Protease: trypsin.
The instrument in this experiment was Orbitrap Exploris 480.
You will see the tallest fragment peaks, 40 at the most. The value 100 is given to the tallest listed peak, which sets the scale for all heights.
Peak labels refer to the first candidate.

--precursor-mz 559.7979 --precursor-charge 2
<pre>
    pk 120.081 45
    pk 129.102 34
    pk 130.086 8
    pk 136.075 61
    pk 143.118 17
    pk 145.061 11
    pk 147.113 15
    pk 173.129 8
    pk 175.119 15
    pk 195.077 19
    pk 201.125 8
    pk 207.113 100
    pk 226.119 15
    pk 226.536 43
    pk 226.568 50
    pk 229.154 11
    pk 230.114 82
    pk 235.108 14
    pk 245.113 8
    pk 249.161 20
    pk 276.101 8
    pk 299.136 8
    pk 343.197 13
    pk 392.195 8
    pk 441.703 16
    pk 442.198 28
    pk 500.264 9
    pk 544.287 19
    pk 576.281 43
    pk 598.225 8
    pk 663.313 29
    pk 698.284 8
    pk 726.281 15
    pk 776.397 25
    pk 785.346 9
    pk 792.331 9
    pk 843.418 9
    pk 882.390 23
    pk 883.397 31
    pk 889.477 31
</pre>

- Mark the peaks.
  [(147.113, "y1 +K"), (392.195, "y3 +NM"), (576.281, "y5 +PS"), (663.313, "y6 +S"), (776.397, "y7 +L"), (889.477, "y8 +L"), (230.114, "b2 +TQ"), (343.197, "b3 +L"), (129.102, "y1-H2O"), (130.086, "y1-NH3"), (500.264, "y9-H2O²⁺"), (299.136, "int(PSN)")]

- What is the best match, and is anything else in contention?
  1. TQLLSPSNMK 99%

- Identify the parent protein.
  MFS transporter (CBS1_01790, A0ABX5QQD1), residues 339 to 348.

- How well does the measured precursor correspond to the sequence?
  The computed m/z is 559.7973; the error is therefore +1.0 ppm.

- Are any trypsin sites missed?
  Missed cleavages: none.

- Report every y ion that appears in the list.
  y1, y3, y5, y6, y7 and y8.